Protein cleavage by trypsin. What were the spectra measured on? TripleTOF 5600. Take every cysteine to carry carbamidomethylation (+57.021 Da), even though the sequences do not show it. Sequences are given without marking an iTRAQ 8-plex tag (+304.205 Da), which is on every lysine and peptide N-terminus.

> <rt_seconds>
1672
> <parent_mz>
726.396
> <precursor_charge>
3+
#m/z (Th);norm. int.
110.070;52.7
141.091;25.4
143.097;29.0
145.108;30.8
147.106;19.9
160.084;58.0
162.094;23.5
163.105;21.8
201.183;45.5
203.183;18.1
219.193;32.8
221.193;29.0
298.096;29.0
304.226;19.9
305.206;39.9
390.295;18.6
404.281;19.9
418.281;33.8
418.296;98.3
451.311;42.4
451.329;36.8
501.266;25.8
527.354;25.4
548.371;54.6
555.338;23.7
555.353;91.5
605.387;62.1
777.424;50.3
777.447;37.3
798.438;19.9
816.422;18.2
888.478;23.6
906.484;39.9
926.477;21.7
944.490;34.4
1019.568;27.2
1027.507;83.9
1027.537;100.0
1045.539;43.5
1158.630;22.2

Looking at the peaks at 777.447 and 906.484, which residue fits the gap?
The match is glutamate (E): gap 129.037, residue mass 129.043.

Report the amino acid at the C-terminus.
Lysine [K].

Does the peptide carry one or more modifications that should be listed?
No reportable modification.

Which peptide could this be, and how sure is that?
IHCTQTLLEGDGPK
Certainty: 99%

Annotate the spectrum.
451.311,y1
548.371,y2
605.387,y3
777.447,y5
906.484,y6
1019.568,y7
418.296,b1
555.353,b2
816.422,b4
944.490,b5
1045.539,b6
1158.630,b7
888.478,y6-H2O
926.477,b5-H2O
1027.537,b6-H2O
390.295,a1
527.354,a2
298.096,internal-HC
110.070,Imm-H

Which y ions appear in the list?
y1, y2, y3, y5, y6 and y7.

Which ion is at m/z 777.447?
The peak at m/z 777.447 comes from y5, that is, the last 5 residues (GDGPK), charge 1+.